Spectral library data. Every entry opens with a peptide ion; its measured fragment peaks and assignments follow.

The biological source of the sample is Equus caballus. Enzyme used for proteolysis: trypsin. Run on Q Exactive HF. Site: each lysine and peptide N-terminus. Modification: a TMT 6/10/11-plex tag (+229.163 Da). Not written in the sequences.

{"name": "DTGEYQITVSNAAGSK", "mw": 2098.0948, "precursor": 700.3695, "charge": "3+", "x": [110.072, 120.081, 136.076, 173.128, 175.119, 181.097, 197.128, 201.123, 202.082, 209.103, 215.139, 224.114, 230.170, 234.098, 248.180, 252.109, 273.119, 292.129, 295.151, 323.146, 325.187, 327.673, 345.197, 376.275, 385.187, 398.189, 433.297, 446.245, 447.312, 462.218, 463.307, 487.231, 488.282, 503.266, 517.282, 520.329, 560.279, 569.285, 591.366, 592.851, 604.312, 632.308, 662.402, 678.874, 679.376, 745.383, 767.376, 776.446, 795.371, 801.429, 846.451, 863.477, 892.452, 895.434, 914.515, 923.430, 962.547, 1021.495, 1036.514, 1063.596, 1078.515, 1119.551, 1137.563, 1149.552], "intensity": [57, 7, 61, 9, 14, 6, 10, 6, 8, 6, 6, 5, 33, 10, 17, 35, 10, 16, 6, 8, 6, 8, 6, 30, 19, 10, 6, 5, 12, 6, 20, 9, 5, 6, 15, 71, 9, 8, 60, 6, 6, 100, 19, 5, 6, 10, 6, 12, 48, 7, 8, 27, 15, 10, 6, 77, 6, 6, 18, 5, 34, 17, 7, 26], "ion": ["", "", "immonium Y", "int TV-CO", "", "", "int IT-H2O", "int TV", "int SN", "", "int IT", "", "whole tag", "", "", "", "int SNA", "int YQ", "", "", "", "", "b1", "y1", "", "", "", "b2", "", "", "y2", "", "", "b3", "", "y3", "", "", "y4", "", "a4", "b4", "y5", "", "", "", "a5", "y6", "b5", "", "y7-NH3", "y7", "", "a6", "", "b6", "y8", "", "b7", "y9", "", "b8-H2O", "b8", ""]}
Assignment confidence: confident, 99%

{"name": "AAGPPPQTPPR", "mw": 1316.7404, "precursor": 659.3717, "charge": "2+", "x": [112.087, 115.087, 158.092, 173.150, 175.119, 176.160, 186.152, 188.159, 199.107, 212.139, 226.118, 229.167, 230.170, 255.145, 263.663, 272.172, 273.212, 301.207, 309.192, 312.189, 323.170, 327.202, 344.250, 352.198, 369.224, 372.244, 372.751, 396.721, 401.270, 406.209, 420.224, 429.266, 452.261, 466.263, 470.272, 475.269, 477.245, 503.262, 521.271, 526.318, 560.350, 637.366, 650.370, 695.384, 792.436, 820.486, 848.485, 866.178, 889.489, 903.491, 921.533, 931.516, 946.509, 949.529, 973.517, 1017.475, 1017.548, 1088.588, 1115.594, 1116.594, 1142.596, 1159.623, 1160.621, 1163.631], "intensity": [8, 5, 5, 5, 29, 9, 6, 9, 5, 15, 4, 5, 100, 22, 30, 5, 39, 58, 16, 18, 4, 5, 22, 60, 36, 41, 4, 6, 9, 6, 8, 77, 4, 9, 11, 5, 7, 5, 5, 28, 5, 15, 12, 11, 17, 11, 20, 4, 33, 4, 10, 6, 35, 13, 5, 5, 49, 23, 6, 7, 4, 45, 81, 45], "ion": ["immonium R-NH3", "", "y1-NH3", "", "y1", "", "", "", "int TP", "", "int PQ", "", "whole tag", "y2-NH3", "", "y2", "a1", "b1", "", "", "int PPQ", "", "a2", "y3-NH3", "y3", "b2", "", "y7++", "a3", "", "int PPPQ", "b3", "y4-H2O", "", "y4", "", "", "", "int PPPQT", "b4", "", "", "precursor-H2O++", "y6", "y7", "a7", "b7", "", "y8", "", "a8", "b8-H2O", "y9", "b8", "", "", "y10", "", "", "", "", "", "", ""]}
Assignment confidence: confident, 99%

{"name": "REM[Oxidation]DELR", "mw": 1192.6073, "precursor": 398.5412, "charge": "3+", "x": [110.072, 112.087, 113.096, 115.087, 116.071, 136.076, 158.092, 164.087, 175.119, 179.642, 193.639, 214.013, 214.041, 214.046, 214.639, 215.160, 229.129, 230.170, 244.163, 247.196, 258.160, 271.176, 273.212, 276.175, 288.203, 299.678, 304.851, 321.181, 321.200, 329.695, 330.187, 338.965, 341.250, 342.213, 344.249, 348.531, 353.201, 357.192, 362.822, 369.244, 376.876, 377.210, 382.954, 389.191, 393.535, 407.716, 417.244, 421.713, 430.720, 438.578, 439.716, 453.712, 470.292, 480.278, 486.248, 486.748, 498.286, 514.260, 516.262, 532.272, 615.309, 639.324, 744.348, 1222.841], "intensity": [4, 9, 7, 4, 12, 4, 16, 4, 53, 10, 12, 20, 4, 4, 5, 13, 7, 5, 46, 4, 5, 7, 4, 4, 52, 4, 5, 5, 10, 4, 25, 6, 5, 24, 8, 8, 4, 52, 3, 9, 7, 100, 4, 9, 4, 16, 18, 23, 4, 3, 5, 5, 8, 5, 3, 8, 16, 3, 4, 18, 9, 4, 3, 3], "ion": ["", "immonium R-NH3", "", "", "", "", "y1-NH3", "", "y1", "", "b1++", "", "", "", "", "", "", "whole tag", "", "", "b2++", "y2-NH3", "", "", "y2", "", "", "", "", "", "", "", "", "", "", "", "", "", "", "", "", "precursor-CH4SO+++", "", "b4++", "", "", "y3", "", "", "", "", "b5++", "", "", "", "", "b2-NH3", "y4-H2O", "", "y4", "y5-CH4SO", "", "y6-CH4SO", ""]}
Assignment confidence: confident, 99%

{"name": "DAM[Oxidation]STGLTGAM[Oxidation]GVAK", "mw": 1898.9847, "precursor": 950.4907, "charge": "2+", "x": [176.159, 188.159, 230.170, 248.180, 273.212, 292.194, 301.243, 302.984, 317.202, 345.197, 376.275, 388.239, 416.234, 447.312, 499.271, 532.291, 546.380, 563.270, 586.302, 603.402, 650.299, 686.439, 687.350, 744.372, 757.476, 783.398, 788.481, 808.371, 814.498, 829.464, 857.456, 864.488, 864.988, 877.495, 877.996, 886.501, 887.002, 893.460, 909.496, 909.996, 910.987, 911.488, 915.546, 918.500, 919.001, 921.453, 943.490, 958.503, 979.545, 1015.524, 1085.651, 1086.562, 1149.646, 1169.596, 1186.700, 1226.620, 1273.733, 1325.690, 1356.767, 1427.802, 1613.868, 1614.871, 1677.864, 1678.867], "intensity": [3, 3, 31, 4, 9, 3, 3, 5, 16, 20, 24, 8, 12, 21, 8, 4, 3, 4, 5, 13, 3, 11, 4, 8, 3, 4, 4, 4, 12, 3, 9, 4, 6, 4, 6, 83, 100, 3, 4, 5, 5, 8, 8, 38, 51, 4, 2, 6, 3, 4, 8, 4, 3, 3, 5, 3, 6, 3, 3, 4, 6, 11, 3, 6], "ion": ["", "", "whole tag", "", "", "", "", "", "a1", "b1", "y1", "a2", "b2", "y2", "b3-CH4SO", "", "y3", "b3", "b4-CH4SO", "y4", "b4", "y5-CH4SO", "b5-CH4SO", "b6-CH4SO", "y6-CH4SO", "", "", "b6", "y7-CH4SO", "", "b7-CH4SO", "", "", "", "", "", "", "a7", "", "", "", "", "y8-CH4SO", "precursor-CH4SO++", "precursor-CH4SO++ iso1", "b7", "", "b8-CH4SO", "y8", "b9-CH4SO", "y10-CH4SO", "b10-CH4SO", "y10", "", "y11-CH4SO", "", "y12-CH4SO", "", "", "", "", "", "", ""]}
Assignment confidence: confident, 99%

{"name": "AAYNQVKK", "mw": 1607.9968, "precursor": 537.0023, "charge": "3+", "x": [110.072, 136.076, 156.123, 158.130, 158.136, 159.133, 173.150, 176.160, 188.159, 213.143, 229.167, 230.170, 248.180, 273.212, 301.207, 344.249, 367.271, 372.244, 376.275, 416.804, 480.833, 504.788, 507.312, 531.331, 535.308, 575.408, 579.415, 617.371, 619.387, 626.376, 646.392, 646.880, 649.350, 654.906, 666.375, 674.476, 690.424, 717.429, 725.441, 725.942, 726.442, 733.533, 749.416, 777.409, 832.603, 876.478, 893.502, 917.574, 1074.705, 1075.614, 1079.632, 1080.636, 1133.654, 1150.676, 1151.676, 1221.712, 1222.711, 1275.723, 1282.750, 1292.751, 1294.751, 1298.768, 1300.769, 1322.752], "intensity": [4, 5, 3, 3, 4, 5, 3, 9, 11, 17, 3, 78, 13, 11, 22, 6, 4, 17, 23, 5, 4, 3, 4, 4, 14, 8, 3, 8, 13, 10, 3, 3, 12, 13, 2, 6, 18, 11, 6, 88, 100, 12, 4, 12, 3, 9, 3, 5, 3, 3, 3, 5, 2, 4, 4, 4, 5, 6, 3, 30, 22, 8, 5, 2], "ion": ["", "immonium Y", "", "", "", "", "", "", "", "", "", "whole tag", "", "a1", "b1", "a2", "y2++", "b2", "y1", "y3++", "y4++", "", "a3", "precursor-NH3+++", "b3", "", "", "b7++", "y6++", "", "y7-NH3++", "", "b4", "y7++", "", "", "", "", "", "", "", "y2", "a5", "b5", "y3", "b6", "", "", "y5", "", "", "", "", "", "", "", "", "", "", "", "", "", "", ""]}
Assignment confidence: confident, 99%

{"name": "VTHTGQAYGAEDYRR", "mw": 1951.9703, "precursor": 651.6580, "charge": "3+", "x": [110.072, 112.087, 136.076, 158.092, 175.119, 230.170, 239.114, 247.645, 248.180, 270.178, 284.176, 287.135, 301.243, 303.145, 305.159, 311.697, 312.687, 320.702, 325.694, 329.238, 334.700, 338.182, 341.197, 354.205, 362.719, 363.210, 371.724, 413.242, 418.234, 427.240, 430.286, 434.250, 462.758, 477.256, 494.283, 515.241, 536.246, 539.350, 552.309, 567.345, 592.282, 623.382, 645.659, 645.991, 668.392, 692.299, 693.822, 710.310, 725.414, 806.378, 812.876, 848.400, 849.385, 853.472, 866.411, 873.372, 889.926, 898.430, 898.933, 1011.464, 1012.449, 1029.475, 1083.487, 1268.567], "intensity": [56, 15, 36, 12, 100, 53, 21, 58, 18, 31, 32, 9, 21, 9, 10, 19, 8, 9, 13, 29, 28, 23, 14, 24, 13, 29, 39, 46, 19, 82, 45, 10, 38, 20, 28, 10, 64, 15, 16, 37, 8, 12, 9, 15, 11, 9, 10, 8, 18, 9, 15, 9, 27, 11, 15, 9, 9, 14, 19, 8, 19, 9, 14, 11], "ion": ["immonium H", "immonium R-NH3", "immonium Y", "y1-NH3", "y1", "whole tag", "int TH", "y3++", "", "", "b3++", "int TGQ", "a1", "", "y4++", "", "", "", "b4-H2O++", "b1", "b4++", "", "", "b5-H2O++", "", "b5++", "", "", "b6-H2O++", "b6++", "b2", "", "b7++", "y3-NH3", "y3", "y8++", "", "a3", "", "b3", "y4-NH3", "", "precursor-H2O+++", "precursor-NH3+++", "b4", "", "y12++", "", "b5", "", "y14++", "y7-H2O", "y7-NH3", "b6", "y7", "", "", "", "", "y8-H2O", "y8-NH3", "y8", "y9-NH3", "y11-NH3"]}
Assignment confidence: confident, 99%